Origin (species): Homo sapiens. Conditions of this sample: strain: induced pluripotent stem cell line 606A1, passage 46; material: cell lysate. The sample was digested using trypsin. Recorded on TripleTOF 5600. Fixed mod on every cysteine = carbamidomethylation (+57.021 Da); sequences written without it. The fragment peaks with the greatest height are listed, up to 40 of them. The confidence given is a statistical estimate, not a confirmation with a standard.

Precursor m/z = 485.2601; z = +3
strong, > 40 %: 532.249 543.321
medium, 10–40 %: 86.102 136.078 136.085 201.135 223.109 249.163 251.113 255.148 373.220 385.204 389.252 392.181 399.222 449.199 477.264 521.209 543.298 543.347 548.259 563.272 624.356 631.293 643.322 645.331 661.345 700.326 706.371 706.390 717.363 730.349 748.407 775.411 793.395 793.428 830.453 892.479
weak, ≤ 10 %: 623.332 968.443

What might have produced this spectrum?
LDYLGVSYGLTPR
Confidence in the match: 0.90

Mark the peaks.
mz,ion
136.078,imm Y
255.148,y2-NH3
373.220,y3
392.181,b3
543.321,y5
661.345,b6
706.390,y6
775.411,y7-H2O
793.428,y7
892.479,y8

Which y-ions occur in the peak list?
y3, y5, y6, y7 and y8.